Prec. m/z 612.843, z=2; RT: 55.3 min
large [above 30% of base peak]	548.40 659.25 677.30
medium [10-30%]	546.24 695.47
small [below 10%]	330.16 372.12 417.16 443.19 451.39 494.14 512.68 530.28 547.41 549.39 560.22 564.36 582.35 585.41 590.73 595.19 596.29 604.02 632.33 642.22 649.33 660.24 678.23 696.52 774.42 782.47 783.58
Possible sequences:
- AEELSFPK(tmtpro) - 99%
Modified residues: a TMTpro tag on K8
Calculated mass: 1223.6722 Da
Order taken from the database: A1-E3
Fragment ions: 330.16 = b3 | 443.19 = b4 | 451.39 = y1 | 530.28 = b5 | 548.40 = y2 | 549.39 = y2 M+1 | 604.02 = precursor-H2O(2+) | 649.33 = a6 | 659.25 = b6-H2O | 660.24 = b6-H2O M+1 | 677.30 = b6 | 678.23 = b6 M+1 | 695.47 = y3 | 696.52 = y3 M+1 | 774.42 = b7 | 782.47 = y4 | 783.58 = y4 M+1

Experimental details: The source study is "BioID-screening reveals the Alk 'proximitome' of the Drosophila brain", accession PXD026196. This sample is of Drosophila melanogaster origin. Sample details: material: larval brain; extract: streptavidin pull-down of biotinylated proteins. Proteolysis was carried out with trypsin. Mass spectrometer: Orbitrap Fusion Lumos. Fragmentation method: CID. Fragment tolerance: 0.5 m/z.